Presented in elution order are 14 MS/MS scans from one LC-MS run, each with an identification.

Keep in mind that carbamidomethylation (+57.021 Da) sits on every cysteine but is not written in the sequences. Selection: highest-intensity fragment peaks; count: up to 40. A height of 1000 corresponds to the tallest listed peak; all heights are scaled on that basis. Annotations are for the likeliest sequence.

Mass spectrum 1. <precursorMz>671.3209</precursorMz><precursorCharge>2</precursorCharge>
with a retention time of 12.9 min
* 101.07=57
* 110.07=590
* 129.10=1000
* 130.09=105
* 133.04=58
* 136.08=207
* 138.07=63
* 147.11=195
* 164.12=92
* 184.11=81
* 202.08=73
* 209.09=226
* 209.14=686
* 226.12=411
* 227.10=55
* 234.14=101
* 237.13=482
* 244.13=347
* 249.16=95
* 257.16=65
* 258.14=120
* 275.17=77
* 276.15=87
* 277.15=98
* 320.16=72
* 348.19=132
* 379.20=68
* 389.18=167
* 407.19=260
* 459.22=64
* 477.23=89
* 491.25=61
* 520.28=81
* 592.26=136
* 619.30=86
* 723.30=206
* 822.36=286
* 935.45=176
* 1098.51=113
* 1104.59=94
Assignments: 147.11 = y1, 234.14 = y2, 348.19 = y3, 477.23 = y4, 592.26 = y5, 723.30 = y6, 822.36 = y7, 935.45 = y8, 1098.51 = y9, 244.13 = b2, 407.19 = b3, 520.28 = b4, 129.10 = y1-H2O, 130.09 = y1-NH3, 459.22 = y4-H2O, 226.12 = b2-H2O, 227.10 = b2-NH3, 389.18 = b3-H2O, 379.20 = a3, 202.08 = int. NS, 249.16 = int. YI-CO, 277.15 = int. YI, 136.08 = Y immonium
Top hit: DKYIVMDENSK (confidence 99%)
Mods: none; Order not shown by the fragments: D1-K2

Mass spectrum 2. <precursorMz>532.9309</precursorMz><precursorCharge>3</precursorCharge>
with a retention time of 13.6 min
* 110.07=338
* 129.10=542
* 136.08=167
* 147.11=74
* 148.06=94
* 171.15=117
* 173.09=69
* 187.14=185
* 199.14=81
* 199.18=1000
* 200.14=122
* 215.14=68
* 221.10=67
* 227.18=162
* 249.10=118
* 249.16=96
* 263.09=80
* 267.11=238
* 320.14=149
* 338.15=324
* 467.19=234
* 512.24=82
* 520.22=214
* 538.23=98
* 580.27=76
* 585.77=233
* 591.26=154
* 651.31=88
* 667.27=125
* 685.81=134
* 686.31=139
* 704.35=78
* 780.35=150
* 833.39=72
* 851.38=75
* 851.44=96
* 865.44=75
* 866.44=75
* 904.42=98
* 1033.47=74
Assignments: 148.06 = y1, 263.09 = y2, 520.22 = y4, 591.26 = y5, 704.35 = y6, 833.39 = y7, 904.42 = y8, 1033.47 = y9, 585.77 = y10²⁺, 685.81 = y12²⁺, 227.18 = b2, 199.18 = a2, 200.14 = int. AK, 249.10 = int. EH-H2O, 267.11 = int. EH, 320.14 = int. AEH-H2O, 338.15 = int. AEH, 467.19 = int. AEHE, 110.07 = H immonium, 686.31 = y12²⁺ M+1
Top hit: LIAEHEAELAKEDE (confidence 99%)
Mods: none; Order not shown by the fragments: A3-E4, K11-E12

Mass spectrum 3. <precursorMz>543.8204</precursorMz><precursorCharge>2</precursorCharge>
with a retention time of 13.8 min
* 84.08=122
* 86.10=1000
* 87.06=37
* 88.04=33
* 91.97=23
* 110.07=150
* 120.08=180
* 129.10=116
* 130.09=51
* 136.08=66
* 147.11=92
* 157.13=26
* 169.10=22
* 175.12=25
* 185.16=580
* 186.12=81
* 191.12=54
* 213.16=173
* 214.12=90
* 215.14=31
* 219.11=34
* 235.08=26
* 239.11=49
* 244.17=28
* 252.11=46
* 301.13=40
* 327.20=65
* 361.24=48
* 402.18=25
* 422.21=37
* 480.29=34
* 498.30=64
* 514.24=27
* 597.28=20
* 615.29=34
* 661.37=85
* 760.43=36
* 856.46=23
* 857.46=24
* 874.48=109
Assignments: 147.11 = y1, 361.24 = y3, 498.30 = y4, 661.37 = y5, 760.43 = y6, 874.48 = y7, 213.16 = b2, 327.20 = b3, 129.10 = y1-H2O, 130.09 = y1-NH3, 480.29 = y4-H2O, 856.46 = y7-H2O, 185.16 = a2, 186.12 = int. VN-CO, 214.12 = int. VN, 215.14 = int. TL, 239.11 = int. HT, 301.13 = int. YH, 402.18 = int. YHT, 514.24 = int. NVYH, 84.08 = K-NH3 immonium, 86.10 = L/I immonium, 87.06 = N immonium, 110.07 = H immonium, 136.08 = Y immonium, 857.46 = y7-H2O M+1
Top hit: IVNVYHTLK (confidence 99%)
Mods: none; Order not shown by the fragments: I1-V2, T7-L8

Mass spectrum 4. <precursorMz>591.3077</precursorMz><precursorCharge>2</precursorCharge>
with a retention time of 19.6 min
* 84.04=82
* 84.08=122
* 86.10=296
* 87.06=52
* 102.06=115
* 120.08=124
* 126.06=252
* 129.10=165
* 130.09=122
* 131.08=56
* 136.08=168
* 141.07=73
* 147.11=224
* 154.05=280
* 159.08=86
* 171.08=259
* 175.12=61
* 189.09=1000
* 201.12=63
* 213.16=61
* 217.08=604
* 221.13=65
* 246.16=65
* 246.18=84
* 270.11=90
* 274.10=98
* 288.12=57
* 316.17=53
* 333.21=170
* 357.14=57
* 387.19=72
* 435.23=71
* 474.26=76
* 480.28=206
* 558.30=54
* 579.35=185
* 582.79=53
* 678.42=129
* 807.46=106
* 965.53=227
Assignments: 147.11 = y1, 246.18 = y2, 333.21 = y3, 480.28 = y4, 579.35 = y5, 678.42 = y6, 807.46 = y7, 965.53 = y9, 217.08 = b2, 274.10 = b3, 129.10 = y1-H2O, 130.09 = y1-NH3, 474.26 = y9-H2O²⁺, 357.14 = b4-H2O, 189.09 = a2, 582.79 = precursor-NH3²⁺, 131.08 = int. GT-CO, 141.07 = int. GT-H2O, 159.08 = int. GT, 270.11 = int. EGT-H2O, 288.12 = int. EGT, 387.19 = int. GTEV, 84.04 = E-H2O immonium, 84.08 = K-NH3 immonium, 102.06 = E immonium, 120.08 = F immonium
Top hit: SEGTEVVFSVK (confidence 99%)
Mods: none; Order not shown by the fragments: S1-E2

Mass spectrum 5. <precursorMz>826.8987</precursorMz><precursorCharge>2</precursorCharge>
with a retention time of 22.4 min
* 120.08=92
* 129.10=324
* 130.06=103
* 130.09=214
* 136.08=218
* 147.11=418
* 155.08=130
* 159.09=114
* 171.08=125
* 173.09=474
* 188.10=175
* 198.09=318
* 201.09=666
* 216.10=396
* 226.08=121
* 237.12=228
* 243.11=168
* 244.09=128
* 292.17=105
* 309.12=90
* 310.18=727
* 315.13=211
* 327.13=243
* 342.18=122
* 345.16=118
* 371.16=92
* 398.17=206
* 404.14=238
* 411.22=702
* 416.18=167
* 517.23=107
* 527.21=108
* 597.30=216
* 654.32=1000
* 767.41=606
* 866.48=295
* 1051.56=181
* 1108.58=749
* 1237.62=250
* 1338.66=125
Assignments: 147.11 = y1, 310.18 = y2, 411.22 = y3, 597.30 = y4, 654.32 = y5, 767.41 = y6, 866.48 = y7, 1051.56 = y9, 1108.58 = y10, 1237.62 = y11, 1338.66 = y12, 201.09 = b2, 315.13 = b3, 416.18 = b4, 129.10 = y1-H2O, 130.09 = y1-NH3, 292.17 = y2-H2O, 398.17 = b4-H2O, 527.21 = b5-H2O, 173.09 = a2, 188.10 = int. NT-CO, 198.09 = int. NT-H2O, 216.10 = int. NT, 226.08 = int. EN-H2O, 243.11 = int. GGQ, 244.09 = int. EN, 342.18 = int. GGQV, 345.16 = int. GWT, 136.08 = Y immonium, 159.09 = W immonium
Top hit: AENTEGGQVIGWTYK (confidence 99%)
Mods: none; Order not shown by the fragments: A1-E2, G7-Q8

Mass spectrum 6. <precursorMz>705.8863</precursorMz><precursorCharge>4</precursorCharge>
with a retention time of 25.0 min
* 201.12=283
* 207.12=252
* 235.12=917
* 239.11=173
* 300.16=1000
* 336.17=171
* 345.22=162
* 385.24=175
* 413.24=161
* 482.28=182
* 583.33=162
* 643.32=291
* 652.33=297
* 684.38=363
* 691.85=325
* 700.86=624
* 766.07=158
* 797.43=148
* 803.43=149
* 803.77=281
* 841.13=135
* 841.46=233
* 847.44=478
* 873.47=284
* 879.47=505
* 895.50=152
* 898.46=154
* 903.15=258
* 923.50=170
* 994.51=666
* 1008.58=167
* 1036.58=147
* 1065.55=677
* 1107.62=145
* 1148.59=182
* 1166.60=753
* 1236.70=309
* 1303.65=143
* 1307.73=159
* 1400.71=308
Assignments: 345.22 = y3, 482.28 = y4, 583.33 = y5, 684.38 = y6, 847.44 = y7, 994.51 = y8, 1065.55 = y9, 1166.60 = y10, 1303.65 = y11, 652.33 = y11²⁺, 1400.71 = y12, 700.86 = y12²⁺, 803.43 = y21³⁺, 841.13 = y22³⁺, 879.47 = y23³⁺, 903.15 = y24³⁺, 300.16 = b3, 413.24 = b4, 1107.62 = b10, 1148.59 = y10-H2O, 643.32 = y11-H2O²⁺, 691.85 = y12-H2O²⁺, 385.24 = a4, 201.12 = int. VT, 207.12 = int. PH-CO, 235.12 = int. PH, 239.11 = int. HT, 336.17 = int. TPH, 803.77 = y21³⁺ M+1, 841.46 = y22³⁺ M+1
Top hit: LADLIDRPNVLVTPHTAFYTTHAVR (confidence 99%)
Mods: none; Order not shown by the fragments: I5-V10, L11-T13, A23-R25

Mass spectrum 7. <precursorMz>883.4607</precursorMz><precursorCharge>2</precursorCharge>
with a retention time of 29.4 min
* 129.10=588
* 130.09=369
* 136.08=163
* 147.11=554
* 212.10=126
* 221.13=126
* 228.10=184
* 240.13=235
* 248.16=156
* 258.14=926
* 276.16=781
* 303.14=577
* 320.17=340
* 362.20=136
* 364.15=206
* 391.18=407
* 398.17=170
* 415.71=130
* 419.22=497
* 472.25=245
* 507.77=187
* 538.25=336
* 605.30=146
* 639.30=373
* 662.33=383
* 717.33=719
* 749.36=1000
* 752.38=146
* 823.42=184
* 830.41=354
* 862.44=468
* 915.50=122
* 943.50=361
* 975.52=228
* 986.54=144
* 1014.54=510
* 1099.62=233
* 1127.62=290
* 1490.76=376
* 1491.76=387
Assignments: 147.11 = y1, 276.16 = y2, 391.18 = y3, 538.25 = y4, 639.30 = y5, 752.38 = y6, 823.42 = y7, 320.17 = b2, 717.33 = b6, 830.41 = b7, 415.71 = b7²⁺, 943.50 = b8, 472.25 = b8²⁺, 1014.54 = b9, 507.77 = b9²⁺, 1127.62 = b10, 1490.76 = b13, 129.10 = y1-H2O, 130.09 = y1-NH3, 258.14 = y2-H2O, 303.14 = b2-NH3, 915.50 = a8, 986.54 = a9, 1099.62 = a10, 212.10 = int. PN, 364.15 = int. TFD, 398.17 = int. PNAD, 136.08 = Y immonium, 1491.76 = b13 M+1
Top hit: YRPNADIIALTFDEK (confidence 99%)
Mods: none; Order not shown by the fragments: Y1-R2, P3-D6

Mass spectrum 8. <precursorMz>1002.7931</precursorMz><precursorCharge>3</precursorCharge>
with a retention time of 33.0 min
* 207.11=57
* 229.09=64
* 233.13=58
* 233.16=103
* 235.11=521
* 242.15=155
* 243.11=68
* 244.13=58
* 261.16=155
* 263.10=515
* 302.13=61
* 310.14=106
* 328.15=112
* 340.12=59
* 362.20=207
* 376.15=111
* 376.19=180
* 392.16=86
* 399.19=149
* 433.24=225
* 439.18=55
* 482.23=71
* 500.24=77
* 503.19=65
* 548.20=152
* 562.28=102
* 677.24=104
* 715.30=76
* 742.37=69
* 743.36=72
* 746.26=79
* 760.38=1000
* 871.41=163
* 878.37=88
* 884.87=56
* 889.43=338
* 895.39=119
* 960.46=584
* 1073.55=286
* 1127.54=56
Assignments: 261.16 = y2, 362.20 = y3, 433.24 = y4, 562.28 = y5, 760.38 = y7, 889.43 = y8, 960.46 = y9, 1073.55 = y10, 263.10 = b2, 376.19 = b3, 895.39 = b7, 244.13 = y2-NH3, 742.37 = y7-H2O, 743.36 = y7-NH3, 871.41 = y8-H2O, 715.30 = b6-NH3, 878.37 = b7-NH3, 884.87 = b15-H2O²⁺, 235.11 = a2, 229.09 = int. NN, 242.15 = int. IQ, 243.11 = int. QN, 302.13 = int. TEA, 310.14 = int. EPT-H2O, 328.15 = int. EPT, 376.15 = int. PYD, 392.16 = int. NNY, 399.19 = int. AEPT, 500.24 = int. PTEAT, 548.20 = int. PYDGD, 677.24 = int. PYDGDE
Top hit: DFIQNNYKPYDGDESFLAEPTEATNK (confidence 90%)
Mods: none; Order not shown by the fragments: D1-F2, Q4-Y7, K8-F16, P20-T21, N25-K26

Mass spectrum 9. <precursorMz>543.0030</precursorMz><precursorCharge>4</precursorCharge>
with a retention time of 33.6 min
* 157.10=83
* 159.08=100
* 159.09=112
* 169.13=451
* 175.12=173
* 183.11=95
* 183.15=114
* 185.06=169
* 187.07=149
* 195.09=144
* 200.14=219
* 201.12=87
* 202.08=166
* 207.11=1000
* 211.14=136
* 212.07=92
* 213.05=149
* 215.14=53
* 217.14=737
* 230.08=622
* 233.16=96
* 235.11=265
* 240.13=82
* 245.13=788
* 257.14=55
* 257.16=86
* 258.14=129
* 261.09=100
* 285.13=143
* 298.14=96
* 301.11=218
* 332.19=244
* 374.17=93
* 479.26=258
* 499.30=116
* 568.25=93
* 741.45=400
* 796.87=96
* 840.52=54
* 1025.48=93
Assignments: 332.19 = y3, 479.26 = y4, 240.13 = y4²⁺, 1025.48 = y8, 796.87 = y13²⁺, 235.11 = b2, 257.16 = y2-H2O, 258.14 = y2-NH3, 207.11 = a2, 301.11 = int. ADN, 374.17 = int. PFE, 568.25 = int. PFEGH
Top hit: YADNLPFEGHFDFHFGQK (confidence 90%)
Mods: none; Order not shown by the fragments: Y1-A2, D3-L5, P6-H10, F11-H14, G16-K18

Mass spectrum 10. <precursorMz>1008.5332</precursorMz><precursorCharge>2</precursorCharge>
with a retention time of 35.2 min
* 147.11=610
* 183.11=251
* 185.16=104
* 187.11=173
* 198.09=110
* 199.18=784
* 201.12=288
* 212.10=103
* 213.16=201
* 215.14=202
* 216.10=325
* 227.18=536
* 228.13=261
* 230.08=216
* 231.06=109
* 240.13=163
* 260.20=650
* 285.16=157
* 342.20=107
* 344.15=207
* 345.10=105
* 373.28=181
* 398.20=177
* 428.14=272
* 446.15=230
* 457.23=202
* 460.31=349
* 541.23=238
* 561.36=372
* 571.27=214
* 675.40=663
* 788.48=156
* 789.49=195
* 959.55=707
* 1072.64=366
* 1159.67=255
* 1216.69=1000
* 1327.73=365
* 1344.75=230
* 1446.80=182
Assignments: 147.11 = y1, 260.20 = y2, 373.28 = y3, 460.31 = y4, 561.36 = y5, 675.40 = y6, 959.55 = y9, 1072.64 = y10, 1159.67 = y11, 1216.69 = y12, 1344.75 = y13, 227.18 = b2, 342.20 = b3, 457.23 = b4, 571.27 = b5, 1327.73 = y13-NH3, 199.18 = a2, 183.11 = int. SL-H2O, 198.09 = int. NT-H2O, 201.12 = int. SL, 216.10 = int. NT, 228.13 = int. NL, 230.08 = int. DN, 231.06 = int. DD, 285.16 = int. LGN, 344.15 = int. LDD, 345.10 = int. DDN, 446.15 = int. DDNT
Top hit: LLDDNTQGSLGNLNTSLLK (confidence 99%)
Mods: none; Order not shown by the fragments: G11-L13

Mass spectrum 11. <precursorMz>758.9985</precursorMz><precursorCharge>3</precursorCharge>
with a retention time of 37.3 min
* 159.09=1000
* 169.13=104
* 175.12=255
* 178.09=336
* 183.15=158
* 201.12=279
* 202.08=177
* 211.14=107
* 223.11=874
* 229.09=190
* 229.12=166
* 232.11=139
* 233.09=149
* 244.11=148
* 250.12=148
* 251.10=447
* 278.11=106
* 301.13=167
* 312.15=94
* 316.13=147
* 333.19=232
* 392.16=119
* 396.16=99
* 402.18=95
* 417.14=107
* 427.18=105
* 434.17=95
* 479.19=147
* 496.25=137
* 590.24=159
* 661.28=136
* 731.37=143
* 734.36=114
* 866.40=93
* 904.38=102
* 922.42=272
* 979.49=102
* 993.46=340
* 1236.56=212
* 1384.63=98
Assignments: 333.19 = y2, 496.25 = y3, 734.36 = y5, 922.42 = y7, 993.46 = y8, 1236.56 = y10, 251.10 = b2, 233.09 = b2-H2O, 396.16 = b3-H2O, 223.11 = a2, 202.08 = int. SN, 229.09 = int. NN, 244.11 = int. GW, 250.12 = int. NY-CO, 278.11 = int. NY, 301.13 = int. HY, 316.13 = int. SNN, 392.16 = int. NNY, 402.18 = int. THY, 427.18 = int. GMTH, 479.19 = int. YSNN, 159.09 = W immonium
Top hit: YSYSNNYFGWAGMTHYWK (confidence 90%)
Mods: none; Order not shown by the fragments: Y1-S2, Y3-F8, G9-W10, G12-M13, T14-H15, W17-K18

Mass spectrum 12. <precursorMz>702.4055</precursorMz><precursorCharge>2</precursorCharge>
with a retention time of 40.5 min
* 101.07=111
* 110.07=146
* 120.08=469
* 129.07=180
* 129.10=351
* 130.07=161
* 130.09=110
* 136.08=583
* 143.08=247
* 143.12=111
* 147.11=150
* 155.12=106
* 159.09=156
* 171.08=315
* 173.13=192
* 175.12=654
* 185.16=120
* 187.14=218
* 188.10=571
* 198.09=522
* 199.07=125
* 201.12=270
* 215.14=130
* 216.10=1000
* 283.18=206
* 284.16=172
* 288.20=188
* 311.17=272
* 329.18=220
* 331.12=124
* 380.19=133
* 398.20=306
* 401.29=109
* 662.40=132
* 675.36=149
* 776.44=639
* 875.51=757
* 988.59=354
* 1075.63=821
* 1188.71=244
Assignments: 175.12 = y1, 288.20 = y2, 401.29 = y3, 662.40 = y5, 776.44 = y6, 875.51 = y7, 988.59 = y8, 1075.63 = y9, 1188.71 = y10, 216.10 = b2, 329.18 = b3, 198.09 = b2-H2O, 199.07 = b2-NH3, 311.17 = b3-H2O, 398.20 = b4-H2O, 188.10 = a2, 173.13 = int. LS-CO, 187.14 = int. TL-CO, 201.12 = int. LS, 215.14 = int. TL, 120.08 = F immonium
Top hit: NTLSLVNNFIIR (confidence 99%)
Mods: none; Order not shown by the fragments: N1-T2, N8-F9

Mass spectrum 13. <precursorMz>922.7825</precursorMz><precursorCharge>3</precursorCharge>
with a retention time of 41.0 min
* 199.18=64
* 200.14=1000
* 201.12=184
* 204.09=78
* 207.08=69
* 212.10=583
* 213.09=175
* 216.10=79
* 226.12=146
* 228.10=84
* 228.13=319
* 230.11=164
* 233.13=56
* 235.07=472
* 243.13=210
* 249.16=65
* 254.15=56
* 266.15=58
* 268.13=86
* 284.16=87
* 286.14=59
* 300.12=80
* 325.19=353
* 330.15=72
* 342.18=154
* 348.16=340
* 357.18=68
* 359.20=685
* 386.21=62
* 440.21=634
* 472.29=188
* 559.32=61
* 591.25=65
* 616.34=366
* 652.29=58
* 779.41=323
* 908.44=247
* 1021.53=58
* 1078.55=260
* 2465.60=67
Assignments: 359.20 = y3, 472.29 = y4, 559.32 = y5, 616.34 = y6, 779.41 = y7, 908.44 = y8, 1021.53 = y9, 1078.55 = y10, 228.13 = b2, 325.19 = b3, 342.18 = y3-NH3, 200.14 = a2, 201.12 = int. SL, 212.10 = int. PN, 213.09 = int. DP, 216.10 = int. NT, 243.13 = int. LE, 300.12 = int. PDS, 440.21 = int. PNID, 652.29 = int. PNIDPD
Top hit: NIPNIDPDSSYNTSGLGLEYGSLPSR (confidence 90%)
Mods: none; Order not shown by the fragments: N1-I2, N4-L16, P24-R26

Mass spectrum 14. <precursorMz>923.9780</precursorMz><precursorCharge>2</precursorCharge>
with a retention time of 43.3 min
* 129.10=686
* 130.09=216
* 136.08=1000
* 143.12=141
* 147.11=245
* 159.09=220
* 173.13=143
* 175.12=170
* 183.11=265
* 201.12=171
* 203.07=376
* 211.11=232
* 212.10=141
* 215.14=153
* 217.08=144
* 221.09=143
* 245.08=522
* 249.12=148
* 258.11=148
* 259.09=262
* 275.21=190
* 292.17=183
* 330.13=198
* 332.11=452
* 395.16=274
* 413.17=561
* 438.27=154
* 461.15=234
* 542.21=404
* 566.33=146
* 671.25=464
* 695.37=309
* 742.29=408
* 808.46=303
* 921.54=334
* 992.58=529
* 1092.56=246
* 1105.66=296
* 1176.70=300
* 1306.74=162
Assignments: 147.11 = y1, 275.21 = y2, 438.27 = y3, 566.33 = y4, 695.37 = y5, 808.46 = y6, 921.54 = y7, 992.58 = y8, 1105.66 = y9, 1176.70 = y10, 211.11 = b2, 413.17 = b4, 542.21 = b5, 671.25 = b6, 742.29 = b7, 129.10 = y1-H2O, 130.09 = y1-NH3, 395.16 = b4-H2O, 183.11 = a2, 203.07 = int. SD, 217.08 = int. DE-CO, 245.08 = int. DE, 258.11 = int. EQ, 259.09 = int. EE, 292.17 = int. YK, 330.13 = int. EEA, 332.11 = int. SDE, 461.15 = int. SDEE, 136.08 = Y immonium
Top hit: (pyro)-QVSDEEALALIEQYKK (confidence 99%)
Mods: cyclisation to pyroglutamate on the N-terminus; Order not shown by the fragments: Q1-V2, S3-D4

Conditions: The proteins were cleaved with trypsin. The mass spectrometer used was Q Exactive, with HCD as the fragmentation method.